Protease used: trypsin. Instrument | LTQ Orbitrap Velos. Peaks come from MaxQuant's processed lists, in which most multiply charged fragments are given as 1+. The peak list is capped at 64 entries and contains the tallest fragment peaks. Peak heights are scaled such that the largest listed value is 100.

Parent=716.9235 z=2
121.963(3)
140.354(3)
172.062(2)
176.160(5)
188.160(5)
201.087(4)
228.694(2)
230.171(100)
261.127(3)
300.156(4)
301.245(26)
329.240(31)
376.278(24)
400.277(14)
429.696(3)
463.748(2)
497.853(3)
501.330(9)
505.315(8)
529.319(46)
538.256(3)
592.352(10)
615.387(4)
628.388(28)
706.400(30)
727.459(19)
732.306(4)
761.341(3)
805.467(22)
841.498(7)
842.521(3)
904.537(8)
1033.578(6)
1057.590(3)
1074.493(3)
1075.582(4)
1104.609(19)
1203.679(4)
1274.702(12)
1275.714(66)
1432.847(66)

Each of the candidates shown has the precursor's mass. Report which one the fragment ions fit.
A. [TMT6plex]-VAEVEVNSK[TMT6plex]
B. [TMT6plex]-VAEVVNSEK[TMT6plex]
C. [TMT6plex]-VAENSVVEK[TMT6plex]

Answer: B

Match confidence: high, 99%
Marked peaks:
230.171: intact tag
1432.847: p
529.319: b3
329.240: b1
706.400: y4
628.388: b4
301.245: a1
376.278: y1
805.467: y5
727.459: b5
1104.609: y8
400.277: b2
592.352: y3
501.330: a3
904.537: y6
505.315: y2
841.498: b6
1033.578: y7
300.156: internal-AEV
201.087: internal-AE
1057.590: b8